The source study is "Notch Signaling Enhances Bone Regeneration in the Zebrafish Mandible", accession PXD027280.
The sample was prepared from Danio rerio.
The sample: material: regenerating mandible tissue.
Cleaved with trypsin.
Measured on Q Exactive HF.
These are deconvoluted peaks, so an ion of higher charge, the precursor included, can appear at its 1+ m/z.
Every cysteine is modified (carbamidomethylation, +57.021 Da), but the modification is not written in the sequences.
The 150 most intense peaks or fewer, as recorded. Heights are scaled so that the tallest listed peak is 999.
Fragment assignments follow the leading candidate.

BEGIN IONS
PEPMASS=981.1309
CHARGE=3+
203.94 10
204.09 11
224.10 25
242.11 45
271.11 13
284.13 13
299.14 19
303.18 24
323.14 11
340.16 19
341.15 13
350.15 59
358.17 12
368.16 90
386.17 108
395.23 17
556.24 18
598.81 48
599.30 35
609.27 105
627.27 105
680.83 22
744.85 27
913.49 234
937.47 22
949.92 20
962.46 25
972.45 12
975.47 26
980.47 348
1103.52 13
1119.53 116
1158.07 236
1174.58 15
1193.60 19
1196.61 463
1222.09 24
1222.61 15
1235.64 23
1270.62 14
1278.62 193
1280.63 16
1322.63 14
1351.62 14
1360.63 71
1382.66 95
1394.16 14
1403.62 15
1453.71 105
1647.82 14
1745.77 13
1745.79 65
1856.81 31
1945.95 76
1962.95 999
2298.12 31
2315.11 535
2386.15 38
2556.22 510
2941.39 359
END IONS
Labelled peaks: 224.10 b(3)-H2O; 242.11 b(3); 284.13 internal GEP; 299.14 b(4); 303.18 y(3); 341.15 internal GEPG; 358.17 a(5); 368.16 b(5)-H2O; 386.17 b(5); 556.24 b(7); 598.81 y(13)^2; 609.27 b(8)-H2O; 627.27 b(8); 744.85 b(17)^2; 913.49 y(10); 975.47 precursor-NH3^3; 1158.07 y(25)^2; 1193.60 y(26)^2; 1196.61 y(13); 1222.09 y(27)^2; 1278.62 y(28)^2; 1351.62 b(16); 1382.66 y(15); 1394.16 y(31)^2; 1453.71 y(16); 1647.82 y(18); 1745.79 b(20); 1945.95 y(21); 2298.12 y(25)-NH3; 2315.11 y(25); 2386.15 y(26); 2556.22 y(28); 2941.39 precursor
Best candidate: GPSGSP(+15.99)GAP(+15.99)GAQGLQGHAGEPGEP(+15.99)GQAGAIGAR [40%]